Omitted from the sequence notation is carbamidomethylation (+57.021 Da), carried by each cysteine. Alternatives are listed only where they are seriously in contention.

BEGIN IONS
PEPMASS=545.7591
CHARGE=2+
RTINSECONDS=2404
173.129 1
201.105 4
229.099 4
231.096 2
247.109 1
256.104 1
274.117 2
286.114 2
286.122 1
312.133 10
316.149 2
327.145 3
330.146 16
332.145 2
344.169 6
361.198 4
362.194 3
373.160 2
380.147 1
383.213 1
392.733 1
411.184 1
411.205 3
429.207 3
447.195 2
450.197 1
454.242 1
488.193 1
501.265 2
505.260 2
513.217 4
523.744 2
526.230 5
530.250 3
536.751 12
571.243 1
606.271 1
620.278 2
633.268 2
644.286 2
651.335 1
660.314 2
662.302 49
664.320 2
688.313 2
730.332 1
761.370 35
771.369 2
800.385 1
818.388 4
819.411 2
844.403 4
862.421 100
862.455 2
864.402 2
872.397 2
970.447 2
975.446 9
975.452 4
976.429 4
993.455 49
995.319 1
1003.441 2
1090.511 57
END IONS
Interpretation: PMTVDWWR, 0.99
Modified residues: none | Molecular formula: C51H71N13O12S | Mass error: -2.7 ppm | Backbone bonds with an ion: 5 of 7 | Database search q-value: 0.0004 | Taxon: Caulobacter vibrioides | Neutral mass: 1089.504 Da | Cleavage: one end was not made by the enzyme
Fragment assignments: y2 = 361.198, y4 = 662.302, y5 = 761.370, y6 = 862.421, y7 = 993.455, b2 = 229.099, b3 = 330.146, b6 = 730.332, y2-NH3 = 344.169, y3-NH3 = 530.250, y4-H2O = 644.286, y6-H2O = 844.403, y7-H2O = 975.452, y7-NH3 = 976.429, b3-H2O = 312.133, b4-H2O = 411.205, b5-H2O = 526.230, a2 = 201.105, prec-H2O^2 = 536.751, prec = 1090.511, TVD internal = 316.149, DWW internal = 488.193

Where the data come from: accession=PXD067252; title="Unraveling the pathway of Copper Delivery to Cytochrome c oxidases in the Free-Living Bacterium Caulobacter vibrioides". The sample material stems from Caulobacter vibrioides NA1000. Experimental condition: strain: NA1000; material: whole cells. Proteolysis was carried out with trypsin. MS instrument: timsTOF Pro.